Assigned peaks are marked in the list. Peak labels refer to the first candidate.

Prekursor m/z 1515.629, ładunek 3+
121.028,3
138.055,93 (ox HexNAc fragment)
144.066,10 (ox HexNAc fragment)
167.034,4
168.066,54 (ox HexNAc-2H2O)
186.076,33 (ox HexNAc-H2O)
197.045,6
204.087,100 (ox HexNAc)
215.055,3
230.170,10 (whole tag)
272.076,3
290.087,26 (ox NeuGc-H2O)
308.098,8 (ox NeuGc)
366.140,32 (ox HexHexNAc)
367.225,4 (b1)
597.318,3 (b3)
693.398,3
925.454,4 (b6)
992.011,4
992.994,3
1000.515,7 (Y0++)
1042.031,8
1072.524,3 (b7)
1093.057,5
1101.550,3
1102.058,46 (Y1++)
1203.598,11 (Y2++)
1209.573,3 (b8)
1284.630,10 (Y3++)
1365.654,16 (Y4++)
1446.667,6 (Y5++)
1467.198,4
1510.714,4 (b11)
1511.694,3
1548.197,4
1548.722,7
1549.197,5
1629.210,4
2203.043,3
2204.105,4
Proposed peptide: [TMT6plex]-HTEQAEFHVSDN[Glycan:HexNAc4Hex5NeuGc3]K[TMT6plex] picked at isotope +1 (prob. 90%)
Modified residues: a TMT 6/10/11-plex tag on the N-terminus, an N-glycan of composition HexNAc4Hex5NeuGc3 on N12 and a TMT 6/10/11-plex tag on K13
Formula: C176[13C]8H289N29[15N]2O100
Monoisotopic mass: 4542.8691 Da
Explained intensity: 86%
Bonds covered: 6 of 12
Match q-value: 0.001
Neutral mass: 4543.865 Da (M+1 peak)
Residues the ladder does not order: T2-E3, Q4-E6, V9-D11, N12-K13

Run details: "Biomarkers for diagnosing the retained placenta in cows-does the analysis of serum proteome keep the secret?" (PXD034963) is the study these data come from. The specimen is from Bos taurus. Sample conditions: material: serum; time: 12-24 h after calving; mixed groups: retained placenta and physiologic puerperium samples plus pooled internal standard. Proteins were proteolysed with trypsin. Mass spectrometer used: Q Exactive.